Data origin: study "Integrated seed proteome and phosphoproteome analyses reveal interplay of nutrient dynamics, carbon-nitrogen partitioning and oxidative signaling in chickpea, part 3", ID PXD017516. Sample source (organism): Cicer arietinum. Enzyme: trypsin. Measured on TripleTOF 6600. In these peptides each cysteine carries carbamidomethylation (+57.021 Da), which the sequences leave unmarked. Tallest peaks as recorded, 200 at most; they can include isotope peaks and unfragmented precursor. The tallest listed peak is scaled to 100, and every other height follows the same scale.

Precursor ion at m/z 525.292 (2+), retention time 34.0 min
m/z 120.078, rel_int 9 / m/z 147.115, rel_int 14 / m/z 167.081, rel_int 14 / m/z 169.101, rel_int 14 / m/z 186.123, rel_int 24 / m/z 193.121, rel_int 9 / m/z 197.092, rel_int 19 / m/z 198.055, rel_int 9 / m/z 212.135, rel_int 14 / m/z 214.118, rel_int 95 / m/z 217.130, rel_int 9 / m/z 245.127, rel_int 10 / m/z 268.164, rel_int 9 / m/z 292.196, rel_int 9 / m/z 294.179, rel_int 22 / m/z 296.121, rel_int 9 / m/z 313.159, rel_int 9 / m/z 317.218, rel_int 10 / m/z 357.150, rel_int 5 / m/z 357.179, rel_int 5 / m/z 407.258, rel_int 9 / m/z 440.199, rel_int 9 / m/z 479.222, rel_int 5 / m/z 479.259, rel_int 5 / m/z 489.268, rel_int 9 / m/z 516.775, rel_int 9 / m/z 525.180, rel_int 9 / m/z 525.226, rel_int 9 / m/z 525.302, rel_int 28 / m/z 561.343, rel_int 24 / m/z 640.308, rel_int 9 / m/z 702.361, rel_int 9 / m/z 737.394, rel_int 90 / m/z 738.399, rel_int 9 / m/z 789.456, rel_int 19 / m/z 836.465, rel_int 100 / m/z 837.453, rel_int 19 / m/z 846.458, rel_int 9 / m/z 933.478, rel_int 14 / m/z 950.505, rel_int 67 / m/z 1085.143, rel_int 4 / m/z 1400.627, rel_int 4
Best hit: VNVGSWLFK - 99%
Mods: none
Calculated mass: 1048.5706 Da
Explained intensity: 61%
Bonds covered: 6 of 8
Source protein: Uncharacterized protein LOC101490152 (LOC101490152, A0A1S2XX31)
Location: 249-257
Precursor neutral mass: 1048.569 Da
What each peak is: [(120.08, "F immonium"), (147.12, "y(1)"), (186.12, "a(2)"), (197.09, "b(2)-17"), (214.12, "b(2)"), (294.18, "y(2)"), (407.26, "y(3)"), (516.78, "precursor-17(2+)"), (737.39, "y(6)"), (738.40, "y(6) iso1"), (836.47, "y(7)"), (933.48, "y(8)-17"), (950.51, "y(8)")]